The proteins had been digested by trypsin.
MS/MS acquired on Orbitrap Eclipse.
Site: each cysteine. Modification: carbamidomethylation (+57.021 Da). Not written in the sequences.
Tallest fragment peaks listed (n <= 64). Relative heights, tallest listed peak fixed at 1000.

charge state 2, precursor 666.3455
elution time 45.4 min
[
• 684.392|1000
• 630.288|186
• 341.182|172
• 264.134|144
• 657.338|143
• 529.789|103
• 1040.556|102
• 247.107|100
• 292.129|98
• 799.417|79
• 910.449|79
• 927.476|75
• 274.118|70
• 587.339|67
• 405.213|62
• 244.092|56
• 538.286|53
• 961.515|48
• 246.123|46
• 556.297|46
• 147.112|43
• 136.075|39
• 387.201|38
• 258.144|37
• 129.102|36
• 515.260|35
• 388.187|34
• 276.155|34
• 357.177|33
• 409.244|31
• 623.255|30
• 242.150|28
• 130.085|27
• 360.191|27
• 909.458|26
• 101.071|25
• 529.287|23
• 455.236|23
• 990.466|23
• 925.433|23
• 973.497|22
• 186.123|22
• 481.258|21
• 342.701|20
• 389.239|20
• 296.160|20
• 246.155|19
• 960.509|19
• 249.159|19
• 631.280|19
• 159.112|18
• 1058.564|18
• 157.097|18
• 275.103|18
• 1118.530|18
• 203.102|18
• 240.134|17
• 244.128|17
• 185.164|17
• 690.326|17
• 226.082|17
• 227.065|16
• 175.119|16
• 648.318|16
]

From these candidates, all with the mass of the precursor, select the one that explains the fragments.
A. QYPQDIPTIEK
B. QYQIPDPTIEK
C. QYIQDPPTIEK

QYIQDPPTIEK, candidate C. Matched b and y ion counts: 6 for A, 7 for B and 11 for C.

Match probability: 99%
Peaks accounted for: 101.071 a1; 129.102 y1-H2O; 130.085 y1-NH3; 136.075 immonium Y; 147.112 y1; 242.150 int. IQ; 244.092 int. QD; 258.144 y2-H2O; 264.134 a2; 274.118 b2-H2O; 275.103 b2-NH3; 276.155 y2; 292.129 b2; 296.160 int. PPT; 342.701 y6^2; 357.177 int. IQD; 387.201 b3-H2O; 388.187 b3-NH3; 389.239 y3; 405.213 b3; 409.244 int. PPTI; 455.236 y8-H2O^2; 515.260 b4-H2O; 538.286 int. PPTIE; 587.339 y5; 630.288 b5-H2O; 657.338 p-H2O^2; 684.392 y6; 799.417 y7; 909.458 y8-H2O; 910.449 y8-NH3; 925.433 b8-H2O; 927.476 y8; 1040.556 y9